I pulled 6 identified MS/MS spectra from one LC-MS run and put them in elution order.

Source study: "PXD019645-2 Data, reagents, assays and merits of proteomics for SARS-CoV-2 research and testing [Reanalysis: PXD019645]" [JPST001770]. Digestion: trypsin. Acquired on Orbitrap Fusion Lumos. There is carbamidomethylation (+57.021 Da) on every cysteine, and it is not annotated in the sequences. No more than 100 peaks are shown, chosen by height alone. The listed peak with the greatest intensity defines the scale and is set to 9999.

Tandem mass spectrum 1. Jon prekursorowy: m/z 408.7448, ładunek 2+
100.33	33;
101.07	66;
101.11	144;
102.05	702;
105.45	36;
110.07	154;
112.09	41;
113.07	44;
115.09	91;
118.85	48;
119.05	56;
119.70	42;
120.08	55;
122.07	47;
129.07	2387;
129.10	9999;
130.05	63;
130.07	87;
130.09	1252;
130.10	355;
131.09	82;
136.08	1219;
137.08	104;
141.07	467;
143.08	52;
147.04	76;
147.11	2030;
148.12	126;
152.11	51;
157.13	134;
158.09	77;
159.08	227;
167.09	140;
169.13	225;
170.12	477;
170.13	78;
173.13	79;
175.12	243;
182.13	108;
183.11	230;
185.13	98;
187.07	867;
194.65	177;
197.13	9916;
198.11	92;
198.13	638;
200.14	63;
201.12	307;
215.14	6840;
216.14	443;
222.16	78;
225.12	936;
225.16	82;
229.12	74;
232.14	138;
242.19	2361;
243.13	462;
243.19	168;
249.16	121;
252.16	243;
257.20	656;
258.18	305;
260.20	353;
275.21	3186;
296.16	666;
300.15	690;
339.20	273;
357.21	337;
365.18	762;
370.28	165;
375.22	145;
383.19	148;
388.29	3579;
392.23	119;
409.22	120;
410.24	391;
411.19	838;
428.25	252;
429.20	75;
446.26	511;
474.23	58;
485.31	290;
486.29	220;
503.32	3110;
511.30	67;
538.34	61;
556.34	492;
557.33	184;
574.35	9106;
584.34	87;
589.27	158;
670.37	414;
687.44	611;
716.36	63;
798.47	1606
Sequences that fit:
1. EIADLKK: very high
PTMs: none
Theoretical neutral mass: 815.4753 Da
Neutral mass: 815.475 Da
Annotated peaks:
- y1 +K, 147.11
- y2 +K, 275.21
- y3 +L, 388.29
- y4 +D, 503.32
- y4++, 252.16
- y5 +A, 574.35
- y6 +I, 687.44
- b2 +EI, 243.13
- b4 +AD, 429.20
- b6 +LK, 670.37
- y1-H2O, 129.10
- y1-NH3, 130.09
- y2-H2O, 257.20
- y2-NH3, 258.18
- y3-H2O, 370.28
- y4-H2O, 485.31
- y4-NH3, 486.29
- y5-H2O, 556.34
- y5-NH3, 557.33
- b2-H2O, 225.12
- b3-H2O, 296.16
- b4-H2O, 411.19
- a1, 102.05
- a2, 215.14
- internal IA-CO, 157.13
- internal AD-CO, 159.08
- internal IA, 185.13
- internal AD, 187.07
- internal DL-CO, 201.12
- internal DL, 229.12
- internal LK, 242.19
- internal IAD, 300.15
- internal DLK, 357.21
- internal ADLK, 428.25
- Imm-K, 101.11
- y1-NH3 M+1, 131.09
- y1 M+1, 148.12
- a2 M+1, 216.14
- internal LK M+1, 243.19

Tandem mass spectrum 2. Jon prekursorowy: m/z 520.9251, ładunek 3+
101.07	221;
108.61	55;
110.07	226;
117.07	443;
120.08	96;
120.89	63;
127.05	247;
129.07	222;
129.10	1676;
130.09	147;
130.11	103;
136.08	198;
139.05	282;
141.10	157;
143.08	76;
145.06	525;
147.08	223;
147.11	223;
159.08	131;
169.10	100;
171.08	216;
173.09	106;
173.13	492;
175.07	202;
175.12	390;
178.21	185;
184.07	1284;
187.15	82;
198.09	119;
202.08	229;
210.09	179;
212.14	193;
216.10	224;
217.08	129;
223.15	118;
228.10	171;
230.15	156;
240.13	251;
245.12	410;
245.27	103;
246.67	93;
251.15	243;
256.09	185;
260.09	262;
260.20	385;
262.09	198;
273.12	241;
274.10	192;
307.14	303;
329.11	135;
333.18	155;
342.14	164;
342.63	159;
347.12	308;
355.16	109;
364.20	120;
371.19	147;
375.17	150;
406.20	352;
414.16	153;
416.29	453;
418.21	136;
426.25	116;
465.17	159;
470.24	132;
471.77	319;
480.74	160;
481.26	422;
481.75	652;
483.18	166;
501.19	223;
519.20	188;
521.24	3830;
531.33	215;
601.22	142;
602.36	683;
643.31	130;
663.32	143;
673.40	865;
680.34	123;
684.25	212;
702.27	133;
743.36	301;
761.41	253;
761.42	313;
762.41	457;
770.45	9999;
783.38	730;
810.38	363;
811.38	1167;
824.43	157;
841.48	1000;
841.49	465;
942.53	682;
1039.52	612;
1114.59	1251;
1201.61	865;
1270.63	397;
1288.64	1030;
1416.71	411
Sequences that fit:
1. GSGASSGDTAPAADKLR: very high
PTMs: none
Theoretical neutral mass: 1559.7540 Da
Neutral mass: 1559.753 Da
Annotated peaks:
- y1 +R, 175.12
- y3 +KL, 416.29
- y4 +D, 531.33
- y5 +A, 602.36
- y6 +A, 673.40
- y7 +P, 770.45
- y8 +A, 841.49
- y9 +T, 942.53
- y9++, 471.77
- y11 +GD, 1114.59
- y12 +S, 1201.61
- y13 +S, 1288.64
- y14++ +A, 680.34
- y15 +G, 1416.71
- b2 +GS, 145.06
- b3 +G, 202.08
- b4 +A, 273.12
- y13-H2O, 1270.63
- b2-H2O, 127.05
- b3-H2O, 184.07
- b5-H2O, 342.14
- b8-H2O, 601.22
- b9-H2O, 702.27
- a2, 117.07
- a4, 245.12
- internal GA-CO, 101.07
- internal GA, 129.07
- internal AP-CO, 141.10
- internal AA, 143.08
- internal SS-CO, 147.08
- internal AS, 159.08
- internal AP, 169.10
- internal TA, 173.09
- internal SS, 175.07
- internal SGA-H2O, 198.09
- internal SGA, 216.10
- internal DT, 217.08
- internal APA, 240.13
- internal GDT-H2O, 256.09
- internal SGD, 260.09
- internal GDT, 274.10
- internal SSGD, 347.12
- internal PAAD, 355.16

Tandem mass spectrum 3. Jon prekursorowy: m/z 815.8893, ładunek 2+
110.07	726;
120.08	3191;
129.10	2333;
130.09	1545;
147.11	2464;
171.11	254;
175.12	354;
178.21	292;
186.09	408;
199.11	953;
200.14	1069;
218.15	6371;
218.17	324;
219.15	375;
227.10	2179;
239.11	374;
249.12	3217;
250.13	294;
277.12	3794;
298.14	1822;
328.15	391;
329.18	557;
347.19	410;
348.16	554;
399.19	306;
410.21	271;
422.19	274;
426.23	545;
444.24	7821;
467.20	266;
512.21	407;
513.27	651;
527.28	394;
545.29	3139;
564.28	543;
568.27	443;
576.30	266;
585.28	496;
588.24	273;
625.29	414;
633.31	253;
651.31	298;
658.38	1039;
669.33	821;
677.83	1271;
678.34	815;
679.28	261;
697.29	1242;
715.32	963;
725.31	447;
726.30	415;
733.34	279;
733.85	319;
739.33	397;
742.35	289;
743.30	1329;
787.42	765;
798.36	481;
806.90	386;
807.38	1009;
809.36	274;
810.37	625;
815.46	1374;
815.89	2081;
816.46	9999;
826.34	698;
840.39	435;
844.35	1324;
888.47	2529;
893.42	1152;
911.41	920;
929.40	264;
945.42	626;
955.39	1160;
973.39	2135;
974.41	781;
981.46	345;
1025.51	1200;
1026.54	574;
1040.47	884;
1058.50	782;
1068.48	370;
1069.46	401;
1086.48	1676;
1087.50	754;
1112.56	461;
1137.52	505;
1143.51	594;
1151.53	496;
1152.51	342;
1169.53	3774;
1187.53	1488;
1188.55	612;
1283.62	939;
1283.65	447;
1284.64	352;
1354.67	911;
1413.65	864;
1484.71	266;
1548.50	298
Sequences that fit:
1. FEANGSHTEITPEAK: very high
PTMs: none
Theoretical neutral mass: 1629.7635 Da
Neutral mass: 1629.764 Da
Annotated peaks:
- y1 +K, 147.11
- y2 +A, 218.15
- y3 +E, 347.19
- y4 +P, 444.24
- y5 +T, 545.29
- y6 +I, 658.38
- y7 +E, 787.42
- y8 +T, 888.47
- y9 +H, 1025.51
- y9++, 513.27
- y10 +S, 1112.56
- y11++ +G, 585.28
- y12 +N, 1283.62
- y13 +A, 1354.67
- y13++, 677.83
- y14++ +E, 742.35
- b2 +FE, 277.12
- b3 +A, 348.16
- b7, 743.30
- b8 +T, 844.35
- b9 +E, 973.39
- b10 +I, 1086.48
- b11 +T, 1187.53
- b13 +PE, 1413.65
- y1-H2O, 129.10
- y1-NH3, 130.09
- y2-H2O, 200.14
- y3-H2O, 329.18
- y4-H2O, 426.23
- y5-H2O, 527.28
- y11-H2O++, 576.30
- y12-H2O++, 633.31
- y13-NH3++, 669.33
- y14-H2O++, 733.34
- y14-NH3++, 733.85
- b6-H2O, 588.24
- b7-H2O, 725.31
- b8-H2O, 826.34
- b9-H2O, 955.39
- b10-H2O, 1068.48
- b10-NH3, 1069.46
- b11-H2O, 1169.53
- a2, 249.12
- precursor-H2O++, 806.90
- precursor-NH3++, 807.38
- precursor++, 815.89
- internal TP-CO, 171.11
- internal TP, 199.11
- internal PE, 227.10
- internal HT, 239.11
- internal PEA, 298.14
- internal TPE, 328.15
- internal TPEA, 399.19
- Imm-H, 110.07
- Imm-F, 120.08
- y2 M+1, 219.15
- a2 M+1, 250.13

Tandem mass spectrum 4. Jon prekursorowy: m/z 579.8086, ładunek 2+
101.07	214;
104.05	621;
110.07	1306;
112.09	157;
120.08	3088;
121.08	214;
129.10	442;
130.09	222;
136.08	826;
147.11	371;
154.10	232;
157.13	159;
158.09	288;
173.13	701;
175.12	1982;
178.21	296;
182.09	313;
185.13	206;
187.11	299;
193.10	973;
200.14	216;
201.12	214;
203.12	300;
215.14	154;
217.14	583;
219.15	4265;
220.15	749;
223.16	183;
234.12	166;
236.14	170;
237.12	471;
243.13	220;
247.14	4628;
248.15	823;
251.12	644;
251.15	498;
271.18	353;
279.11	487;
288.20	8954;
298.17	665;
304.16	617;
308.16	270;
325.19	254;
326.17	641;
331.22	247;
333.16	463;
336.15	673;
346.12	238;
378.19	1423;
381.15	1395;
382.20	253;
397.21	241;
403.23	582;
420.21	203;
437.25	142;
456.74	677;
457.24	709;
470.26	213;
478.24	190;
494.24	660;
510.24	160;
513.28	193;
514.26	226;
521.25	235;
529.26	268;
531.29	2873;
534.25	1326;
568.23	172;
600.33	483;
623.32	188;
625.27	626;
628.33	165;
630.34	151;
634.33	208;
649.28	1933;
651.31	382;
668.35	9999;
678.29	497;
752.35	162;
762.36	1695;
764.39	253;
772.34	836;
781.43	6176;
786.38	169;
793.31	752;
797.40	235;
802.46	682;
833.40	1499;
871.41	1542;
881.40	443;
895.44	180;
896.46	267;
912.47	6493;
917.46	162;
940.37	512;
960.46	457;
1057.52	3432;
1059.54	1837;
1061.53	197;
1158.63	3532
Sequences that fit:
1. VFMLHQDLR: very high
PTMs: none
Theoretical neutral mass: 1157.6015 Da
Neutral mass: 1157.603 Da
Annotated peaks:
- y1 +R, 175.12
- y2 +L, 288.20
- y3 +D, 403.23
- y4 +Q, 531.29
- y5 +H, 668.35
- y6 +L, 781.43
- y7 +M, 912.47
- y7++, 456.74
- y8 +F, 1059.54
- b2 +VF, 247.14
- b3 +M, 378.19
- b5 +LH, 628.33
- b7 +QD, 871.41
- y1-NH3, 158.09
- y2-NH3, 271.18
- y4-H2O, 513.28
- y4-NH3, 514.26
- y7-NH3, 895.44
- a2, 219.15
- a5, 600.33
- internal LH-CO, 223.16
- internal FM-CO, 251.12
- internal LH, 251.15
- internal FM, 279.11
- internal HQD, 381.15
- internal LHQD, 494.24
- internal MLHQ, 510.24
- Imm-Q, 101.07
- Imm-M, 104.05
- Imm-H, 110.07
- Imm-R-NH3, 112.09
- Imm-F, 120.08
- Imm-F M+1, 121.08
- a2 M+1, 220.15
- b2 M+1, 248.15
- y7++ M+1, 457.24

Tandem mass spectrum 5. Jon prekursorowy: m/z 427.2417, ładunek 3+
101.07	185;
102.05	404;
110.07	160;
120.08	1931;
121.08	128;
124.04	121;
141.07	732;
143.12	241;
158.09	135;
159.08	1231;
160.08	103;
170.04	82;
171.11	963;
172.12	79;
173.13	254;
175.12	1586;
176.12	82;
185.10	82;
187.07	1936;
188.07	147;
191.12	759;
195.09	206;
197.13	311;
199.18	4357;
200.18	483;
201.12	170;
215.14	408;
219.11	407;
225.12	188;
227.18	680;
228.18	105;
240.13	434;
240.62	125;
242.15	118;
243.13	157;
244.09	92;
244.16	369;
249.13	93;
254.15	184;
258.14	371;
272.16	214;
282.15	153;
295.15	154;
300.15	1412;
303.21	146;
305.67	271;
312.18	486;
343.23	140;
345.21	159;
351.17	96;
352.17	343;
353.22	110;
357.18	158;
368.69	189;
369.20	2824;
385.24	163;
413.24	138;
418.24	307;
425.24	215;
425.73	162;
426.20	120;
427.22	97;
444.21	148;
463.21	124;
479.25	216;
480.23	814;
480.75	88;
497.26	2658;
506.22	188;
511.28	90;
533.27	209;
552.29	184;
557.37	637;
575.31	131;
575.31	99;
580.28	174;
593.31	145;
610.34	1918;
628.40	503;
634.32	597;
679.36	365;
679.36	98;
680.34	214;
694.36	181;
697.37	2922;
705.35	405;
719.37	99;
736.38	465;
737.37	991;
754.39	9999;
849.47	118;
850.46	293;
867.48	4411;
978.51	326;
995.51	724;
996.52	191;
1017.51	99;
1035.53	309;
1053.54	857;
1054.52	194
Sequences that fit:
1. LLGELGSLQGHR: very high
PTMs: none
Theoretical neutral mass: 1278.7044 Da
Neutral mass: 1278.703 Da
Annotated peaks:
- y1 +R, 175.12
- y2 +H, 312.18
- y3 +G, 369.20
- y3++, 185.10
- y4 +Q, 497.26
- y4++, 249.13
- y5 +L, 610.34
- y5++, 305.67
- y6 +S, 697.37
- y7 +G, 754.39
- y8 +L, 867.48
- y10 +GE, 1053.54
- b2 +LL, 227.18
- b4 +GE, 413.24
- y1-NH3, 158.09
- y2-NH3, 295.15
- y3-NH3, 352.17
- y4-H2O, 479.25
- y4-NH3, 480.23
- y4-NH3++, 240.62
- y5-NH3, 593.31
- y6-H2O, 679.36
- y6-NH3, 680.34
- y7-H2O, 736.38
- y7-NH3, 737.37
- y7-H2O++, 368.69
- y8-H2O, 849.47
- y8-NH3, 850.46
- y8-H2O++, 425.24
- y9-H2O, 978.51
- y10-H2O, 1035.53
- y11-NH3++, 575.31
- a2, 199.18
- a4, 385.24
- internal LG-CO, 143.12
- internal GE-CO, 159.08
- internal LG, 171.11
- internal SL-CO, 173.13
- internal GE, 187.07
- internal GH, 195.09
- internal SL, 201.12
- internal EL-CO, 215.14
- internal EL-H2O, 225.12
- internal LGS-H2O, 240.13
- internal LQ, 242.15
- internal EL, 243.13
- internal LGS, 258.14
- internal LGE-H2O, 282.15
- internal LGE, 300.15
- internal GELG, 357.18
- Imm-Q, 101.07
- Imm-E, 102.05
- Imm-H, 110.07
- internal GE-CO M+1, 160.08
- internal LG M+1, 172.12
- y1 M+1, 176.12
- internal GE M+1, 188.07
- a2 M+1, 200.18
- b2 M+1, 228.18

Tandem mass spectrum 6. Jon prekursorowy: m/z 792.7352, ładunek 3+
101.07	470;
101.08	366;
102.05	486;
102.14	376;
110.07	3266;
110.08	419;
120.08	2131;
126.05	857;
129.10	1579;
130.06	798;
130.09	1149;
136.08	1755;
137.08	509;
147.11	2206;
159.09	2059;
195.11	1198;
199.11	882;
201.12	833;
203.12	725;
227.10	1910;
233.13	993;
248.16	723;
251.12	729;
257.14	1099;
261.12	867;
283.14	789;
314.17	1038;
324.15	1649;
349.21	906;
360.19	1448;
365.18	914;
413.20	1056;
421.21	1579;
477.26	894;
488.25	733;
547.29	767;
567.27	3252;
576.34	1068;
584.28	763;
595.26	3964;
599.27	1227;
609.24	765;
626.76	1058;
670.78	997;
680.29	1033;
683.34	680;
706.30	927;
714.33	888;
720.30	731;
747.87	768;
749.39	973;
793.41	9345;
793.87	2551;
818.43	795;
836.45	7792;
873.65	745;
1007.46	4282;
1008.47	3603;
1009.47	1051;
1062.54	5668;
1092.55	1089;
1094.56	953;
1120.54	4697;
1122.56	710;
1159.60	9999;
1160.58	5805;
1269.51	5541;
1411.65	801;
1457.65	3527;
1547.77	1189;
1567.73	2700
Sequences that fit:
1. FYFHPISDLPPPEPYVQTTK: very high
PTMs: none
Theoretical neutral mass: 2375.1838 Da
Neutral mass: 2375.184 Da
Annotated peaks:
- y1 +K, 147.11
- y2 +T, 248.16
- y3 +T, 349.21
- y4 +Q, 477.26
- y5 +V, 576.34
- y7 +PY, 836.45
- y9 +PE, 1062.54
- y10 +P, 1159.60
- b4, 595.26
- b8, 1007.46
- b9 +L, 1120.54
- y1-H2O, 129.10
- y1-NH3, 130.09
- y7-H2O, 818.43
- a2, 283.14
- a4, 567.27
- a9, 1092.55
- internal PP, 195.11
- internal PE-CO, 199.11
- internal IS, 201.12
- internal PE, 227.10
- internal PY-CO, 233.13
- internal PY, 261.12
- internal PPE, 324.15
- internal PYV, 360.19
- internal PISD, 413.20
- internal PPPE, 421.21
- internal PYVQ, 488.25
- internal PPEPYV, 683.34
- Imm-Q, 101.07
- Imm-E, 102.05
- Imm-H, 110.07
- Imm-F, 120.08
- Imm-Y, 136.08
- Imm-Y M+1, 137.08